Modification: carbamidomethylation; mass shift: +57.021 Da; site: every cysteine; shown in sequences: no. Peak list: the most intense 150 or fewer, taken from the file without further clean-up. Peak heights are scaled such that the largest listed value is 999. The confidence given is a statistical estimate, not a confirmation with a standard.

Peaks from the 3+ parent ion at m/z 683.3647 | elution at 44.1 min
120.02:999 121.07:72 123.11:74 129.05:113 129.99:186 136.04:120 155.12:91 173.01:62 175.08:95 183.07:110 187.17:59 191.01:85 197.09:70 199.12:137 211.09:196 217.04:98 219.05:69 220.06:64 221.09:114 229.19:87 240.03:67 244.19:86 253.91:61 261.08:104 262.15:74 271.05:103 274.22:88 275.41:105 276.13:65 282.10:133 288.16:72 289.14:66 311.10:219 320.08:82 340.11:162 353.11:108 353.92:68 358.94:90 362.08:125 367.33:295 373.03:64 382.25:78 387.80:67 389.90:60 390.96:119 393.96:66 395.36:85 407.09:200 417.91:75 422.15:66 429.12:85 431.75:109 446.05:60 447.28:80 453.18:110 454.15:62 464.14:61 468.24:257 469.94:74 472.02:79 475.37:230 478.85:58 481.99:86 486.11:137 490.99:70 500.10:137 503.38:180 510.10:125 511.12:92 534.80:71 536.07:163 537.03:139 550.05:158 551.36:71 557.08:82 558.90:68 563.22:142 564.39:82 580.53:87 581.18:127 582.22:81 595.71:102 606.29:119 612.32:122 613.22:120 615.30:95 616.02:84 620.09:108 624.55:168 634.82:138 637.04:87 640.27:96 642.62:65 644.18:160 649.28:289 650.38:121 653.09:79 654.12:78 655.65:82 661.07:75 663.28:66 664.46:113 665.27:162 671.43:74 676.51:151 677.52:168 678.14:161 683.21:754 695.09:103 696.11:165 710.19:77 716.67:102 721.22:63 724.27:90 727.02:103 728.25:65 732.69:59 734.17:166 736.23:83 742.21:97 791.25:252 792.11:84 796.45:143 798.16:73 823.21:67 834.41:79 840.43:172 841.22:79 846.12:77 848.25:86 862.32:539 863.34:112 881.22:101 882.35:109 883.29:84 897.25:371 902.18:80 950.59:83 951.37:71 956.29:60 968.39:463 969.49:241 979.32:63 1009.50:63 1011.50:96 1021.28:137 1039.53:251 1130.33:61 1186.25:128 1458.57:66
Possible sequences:
1) AGPLELPLAFAATFIEMEK: firm, 99%
PTMs: none
Molecular formula: C96H150N20O27S
Calculated mass: 2047.0700 Da
Error: +1.1 ppm
Matched intensity: 28%
Backbone bonds with an ion: 12 of 18
Precursor neutral mass: 2047.072 Da
Ions assigned:
y2 276.13
y3 407.09
y4 536.07
y5 649.28
y6 796.45
y7 897.25
y8 968.39
y9 1039.53
b5 468.24
b6 581.18
b7 678.14
b9 862.32
b9++ 431.75
b10 1009.50
b6-H2O 563.22
b2 or y1-H2O 129.05
b8 or y14++ 791.25
imm F 120.02
y5 isotope 650.38
b9 isotope 863.34
y8 isotope 969.49

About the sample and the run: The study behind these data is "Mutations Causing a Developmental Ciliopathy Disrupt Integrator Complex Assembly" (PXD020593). The study covers Drosophila melanogaster and Homo sapiens. The peptides come from proteins digested with trypsin. Source instrument: Orbitrap Fusion. Fragment tolerance: 0.5 m/z.